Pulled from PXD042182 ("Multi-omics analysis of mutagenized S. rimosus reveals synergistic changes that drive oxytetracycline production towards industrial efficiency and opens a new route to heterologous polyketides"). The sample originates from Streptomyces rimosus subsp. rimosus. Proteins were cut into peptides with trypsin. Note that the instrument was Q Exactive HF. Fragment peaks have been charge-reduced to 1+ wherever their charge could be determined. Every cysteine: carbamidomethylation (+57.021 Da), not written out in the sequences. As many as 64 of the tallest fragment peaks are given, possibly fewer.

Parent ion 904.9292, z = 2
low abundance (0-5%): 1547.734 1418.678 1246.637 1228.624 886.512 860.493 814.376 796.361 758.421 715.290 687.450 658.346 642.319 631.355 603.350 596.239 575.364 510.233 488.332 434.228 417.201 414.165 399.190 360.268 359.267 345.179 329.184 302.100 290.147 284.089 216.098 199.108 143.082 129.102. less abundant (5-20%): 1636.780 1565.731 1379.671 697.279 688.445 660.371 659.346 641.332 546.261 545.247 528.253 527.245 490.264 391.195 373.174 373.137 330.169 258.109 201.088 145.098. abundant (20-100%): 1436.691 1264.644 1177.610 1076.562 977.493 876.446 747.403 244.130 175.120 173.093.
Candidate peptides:
1. TAAEGDSTVTESGIVTDR: secure
Precursor mass error: +0.2 ppm
Intensity explained: 80%
Cleavages seen: 16 of 17
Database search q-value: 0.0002
From protein: Catalase (katE, A0ABY3ZCM1)
Taxon: Streptomyces rimosus
Peak identities:
175.120 → y1
290.147 → y2
391.195 → y3
490.264 → y4
603.350 → y5
660.371 → y6
747.403 → y7
876.446 → y8
977.493 → y9
1076.562 → y10
1177.610 → y11
1264.644 → y12
1379.671 → y13
1436.691 → y14
1565.731 → y15
1636.780 → y16
173.093 → b2
244.130 → b3
373.174 → b4
1418.678 → b15
1246.637 → y12-H2O
1547.734 → y15-H2O
715.290 → b8-H2O
145.098 → a2
345.179 → a4
143.082 → AA internal
201.088 → AE internal
258.109 → AEG internal
284.089 → EGD-H2O internal
302.100 → EGD internal
330.169 → VTE internal
373.137 → AEGD internal
417.201 → VTES internal